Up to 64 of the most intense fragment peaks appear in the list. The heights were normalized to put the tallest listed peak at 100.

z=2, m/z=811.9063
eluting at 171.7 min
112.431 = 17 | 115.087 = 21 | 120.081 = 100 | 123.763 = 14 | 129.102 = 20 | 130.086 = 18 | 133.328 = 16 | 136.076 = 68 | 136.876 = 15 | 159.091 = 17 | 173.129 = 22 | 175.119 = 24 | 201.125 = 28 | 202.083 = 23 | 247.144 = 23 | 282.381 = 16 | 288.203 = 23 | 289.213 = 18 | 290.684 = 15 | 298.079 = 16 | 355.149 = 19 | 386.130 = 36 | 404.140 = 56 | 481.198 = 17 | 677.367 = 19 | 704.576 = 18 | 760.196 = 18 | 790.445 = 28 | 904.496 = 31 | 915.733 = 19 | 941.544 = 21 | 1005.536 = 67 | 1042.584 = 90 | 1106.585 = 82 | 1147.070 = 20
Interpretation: DSNSLTTNIM(+15.99)EILR (prob. 0.99)
Mods: oxidation on M10 | Precursor mass error: -0.1 ppm | Matched intensity: 45% | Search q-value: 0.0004 | Neutral mass: 1621.798 Da | Order not fixed by the main ion series: D1-S4, M10-I12
Ions assigned:
mz,ion
175.12,y1
288.20,y2
386.13,b4-H2O
404.14,b4
677.37,y5
790.45,y6
904.50,y7
941.54,y8-CH4SO
1005.54,y8
1042.58,y9-CH4SO
1106.59,y9

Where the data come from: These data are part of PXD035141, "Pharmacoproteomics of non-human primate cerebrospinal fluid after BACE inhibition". Origin (species): Macaca mulatta. Sample details: material: cerebrospinal fluid. Digestion: trypsin. Spectra were recorded on Q Exactive using HCD fragmentation.